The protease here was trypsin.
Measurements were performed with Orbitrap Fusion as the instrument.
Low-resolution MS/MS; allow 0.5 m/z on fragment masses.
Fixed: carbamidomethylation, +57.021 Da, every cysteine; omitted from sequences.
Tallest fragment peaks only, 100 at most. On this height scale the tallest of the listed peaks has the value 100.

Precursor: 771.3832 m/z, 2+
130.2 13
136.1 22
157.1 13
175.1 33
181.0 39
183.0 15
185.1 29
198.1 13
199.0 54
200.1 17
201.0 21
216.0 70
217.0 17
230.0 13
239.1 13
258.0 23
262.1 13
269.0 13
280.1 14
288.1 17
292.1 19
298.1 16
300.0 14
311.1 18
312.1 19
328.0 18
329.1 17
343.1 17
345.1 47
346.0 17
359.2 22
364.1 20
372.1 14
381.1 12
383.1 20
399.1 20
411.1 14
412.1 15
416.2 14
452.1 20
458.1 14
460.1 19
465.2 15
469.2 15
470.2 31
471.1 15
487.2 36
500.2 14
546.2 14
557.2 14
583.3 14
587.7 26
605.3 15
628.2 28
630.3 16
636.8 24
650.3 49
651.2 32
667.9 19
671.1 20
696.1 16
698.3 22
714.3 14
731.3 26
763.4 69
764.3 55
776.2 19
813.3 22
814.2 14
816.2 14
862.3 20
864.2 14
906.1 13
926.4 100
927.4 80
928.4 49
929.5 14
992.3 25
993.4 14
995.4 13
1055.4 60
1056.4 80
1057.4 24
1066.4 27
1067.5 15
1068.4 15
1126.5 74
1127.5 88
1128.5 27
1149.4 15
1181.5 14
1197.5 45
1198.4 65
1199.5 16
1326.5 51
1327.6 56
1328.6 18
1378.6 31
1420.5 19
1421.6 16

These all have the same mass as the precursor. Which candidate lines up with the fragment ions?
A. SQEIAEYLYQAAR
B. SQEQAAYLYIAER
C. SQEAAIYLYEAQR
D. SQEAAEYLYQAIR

Pick D, SQEAAEYLYQAIR. The number of matched b and y ions is 6 for A, 10 for B, 10 for C and 14 for D.

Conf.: 99%
Peak identities:
- 136.1: immonium Y
- 157.1: y1-H2O
- 175.1: y1
- 198.1: b2-H2O
- 199.0: b2-NH3
- 216.0: b2
- 288.1: y2
- 328.0: b3-NH3
- 345.1: b3
- 359.2: y3
- 399.1: b4-NH3
- 416.2: b4
- 469.2: y4-H2O
- 470.2: y4-NH3 or b5-NH3
- 487.2: y4
- 650.3: y5
- 763.4: y6
- 926.4: y7
- 1055.4: y8
- 1126.5: y9
- 1197.5: y10
- 1326.5: y11